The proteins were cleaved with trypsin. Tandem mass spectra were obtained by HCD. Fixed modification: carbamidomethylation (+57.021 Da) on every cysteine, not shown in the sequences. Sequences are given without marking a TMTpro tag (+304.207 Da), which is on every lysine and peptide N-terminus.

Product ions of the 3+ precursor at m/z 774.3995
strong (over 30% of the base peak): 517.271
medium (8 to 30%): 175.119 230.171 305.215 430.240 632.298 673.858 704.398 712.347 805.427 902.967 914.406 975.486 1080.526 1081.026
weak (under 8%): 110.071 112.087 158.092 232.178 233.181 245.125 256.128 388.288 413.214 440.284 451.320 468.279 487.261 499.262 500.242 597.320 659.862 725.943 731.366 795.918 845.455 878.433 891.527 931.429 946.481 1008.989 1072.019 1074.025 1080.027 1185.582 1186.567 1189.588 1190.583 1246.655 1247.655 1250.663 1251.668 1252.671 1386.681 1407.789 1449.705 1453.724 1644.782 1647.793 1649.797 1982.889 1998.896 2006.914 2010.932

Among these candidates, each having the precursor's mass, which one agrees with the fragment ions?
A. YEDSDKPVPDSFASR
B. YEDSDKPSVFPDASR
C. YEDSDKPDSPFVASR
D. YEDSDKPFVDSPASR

D

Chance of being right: 99%
Identified fragments: 112.087: imm. R-NH3; 158.092: y1-NH3; 175.119: y1; 245.125: y2-NH3; 256.128: SPA internal; 305.215: whole tag; 413.214: y4-NH3; 430.240: y4; 440.284: a1; 468.279: b1; 499.262: y5-H2O; 500.242: y5-NH3; 517.271: y5; 597.320: b2; 632.298: y6; 673.858: b6^2; 704.398: y10^2; 712.347: b3; 731.366: y7; 795.918: b8^2; 805.427: y12^2; 845.455: b9^2; 878.433: y8; 902.967: b10^2; 914.406: b5; 946.481: b11^2; 975.486: y9; 1407.789: y10